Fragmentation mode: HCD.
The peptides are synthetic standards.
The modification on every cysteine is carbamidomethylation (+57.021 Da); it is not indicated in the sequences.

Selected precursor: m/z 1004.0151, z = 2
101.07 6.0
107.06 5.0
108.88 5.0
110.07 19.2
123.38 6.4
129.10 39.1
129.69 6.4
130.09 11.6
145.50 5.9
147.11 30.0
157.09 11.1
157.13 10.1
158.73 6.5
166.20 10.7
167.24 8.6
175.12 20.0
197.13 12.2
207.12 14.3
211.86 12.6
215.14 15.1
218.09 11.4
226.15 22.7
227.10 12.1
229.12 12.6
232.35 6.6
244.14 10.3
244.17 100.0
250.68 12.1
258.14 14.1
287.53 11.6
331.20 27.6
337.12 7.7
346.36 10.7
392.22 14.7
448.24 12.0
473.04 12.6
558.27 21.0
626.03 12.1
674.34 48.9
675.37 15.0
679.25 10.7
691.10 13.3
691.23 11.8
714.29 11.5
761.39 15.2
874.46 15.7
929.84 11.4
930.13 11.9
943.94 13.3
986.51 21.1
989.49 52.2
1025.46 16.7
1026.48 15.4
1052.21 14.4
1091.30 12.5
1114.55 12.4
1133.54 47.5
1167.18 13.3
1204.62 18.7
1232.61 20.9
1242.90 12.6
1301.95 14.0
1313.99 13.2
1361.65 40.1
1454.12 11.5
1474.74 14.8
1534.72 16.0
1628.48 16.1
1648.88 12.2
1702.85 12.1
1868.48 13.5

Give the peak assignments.
* 147.11 = y1
* 244.17 = y2
* 331.20 = y3
* 674.34 = b6
* 874.46 = b8
* 989.49 = b9
* 1133.54 = b11
* 1232.61 = b12
* 1361.65 = b13
* 1474.74 = b14
* 129.10 = y1-H2O
* 130.09 = y1-NH3
* 226.15 = y2-H2O
* 558.27 = b11-H2O 2+

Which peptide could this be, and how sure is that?
1) TRTSIDSIDSGVELTTSPK (99%)

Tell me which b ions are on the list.
b6, b8, b9, b11, b12, b13 and b14.